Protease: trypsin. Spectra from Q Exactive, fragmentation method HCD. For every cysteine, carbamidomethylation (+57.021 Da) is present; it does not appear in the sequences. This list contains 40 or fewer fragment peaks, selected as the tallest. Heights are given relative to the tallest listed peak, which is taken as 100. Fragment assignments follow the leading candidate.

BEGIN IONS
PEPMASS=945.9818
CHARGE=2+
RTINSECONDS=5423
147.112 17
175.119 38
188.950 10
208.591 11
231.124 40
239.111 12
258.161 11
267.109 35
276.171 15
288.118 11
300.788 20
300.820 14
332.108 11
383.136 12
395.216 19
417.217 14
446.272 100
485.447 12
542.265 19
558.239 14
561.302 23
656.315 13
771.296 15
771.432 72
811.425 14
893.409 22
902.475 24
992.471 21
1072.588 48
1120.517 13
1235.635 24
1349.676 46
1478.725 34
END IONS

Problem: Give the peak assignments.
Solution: y1 175.119, y4 446.272, y5 561.302, y7 771.432, y8 902.475, y10 1072.588, y11 1235.635, y12 1349.676, y13 1478.725, b2 276.171, b4 542.265, b5 656.315, b9 1120.517, b2-H2O 258.161, b3-H2O 395.216, HE-CO internal 239.111, HE internal 267.109

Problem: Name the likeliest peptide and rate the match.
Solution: FKHENYGLMPLN[+0.9840]GTLR (firm, 99%)